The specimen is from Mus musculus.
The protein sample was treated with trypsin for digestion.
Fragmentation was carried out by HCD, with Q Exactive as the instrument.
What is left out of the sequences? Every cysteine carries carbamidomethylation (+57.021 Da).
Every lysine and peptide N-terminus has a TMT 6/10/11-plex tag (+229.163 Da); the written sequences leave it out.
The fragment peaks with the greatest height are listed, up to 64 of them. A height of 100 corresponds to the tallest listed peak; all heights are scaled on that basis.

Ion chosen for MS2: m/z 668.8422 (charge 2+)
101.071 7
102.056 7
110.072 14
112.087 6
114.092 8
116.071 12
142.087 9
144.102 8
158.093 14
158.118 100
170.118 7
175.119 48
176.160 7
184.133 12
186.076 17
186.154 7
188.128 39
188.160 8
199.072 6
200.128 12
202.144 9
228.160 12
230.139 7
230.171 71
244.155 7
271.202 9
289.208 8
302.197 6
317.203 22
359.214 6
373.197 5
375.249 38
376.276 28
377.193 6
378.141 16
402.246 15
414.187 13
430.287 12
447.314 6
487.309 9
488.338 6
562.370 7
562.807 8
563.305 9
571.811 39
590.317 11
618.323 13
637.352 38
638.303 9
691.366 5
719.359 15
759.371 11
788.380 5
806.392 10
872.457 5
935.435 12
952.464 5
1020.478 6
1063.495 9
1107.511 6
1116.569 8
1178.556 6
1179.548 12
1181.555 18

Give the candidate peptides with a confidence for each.
SLCESEQVR
Estimated confidence: secure, 99%

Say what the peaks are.
101.071	imm. Q
102.056	imm. E
112.087	imm. R-17
158.093	y1-17
175.119	y1
230.171	intact tag
289.208	a1
317.203	b1
402.246	y3
430.287	b2
590.317	b3
618.323	y5
691.366	a4
719.359	b4
788.380	b5-18
806.392	b5
935.435	b6
1020.478	y8
1063.495	b7

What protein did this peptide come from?
Synaptic plasticity regulator PANTS (Q3U595), residues 66 to 74 (shared; other genes: 1).

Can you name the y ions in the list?
y1, y3, y5 and y8.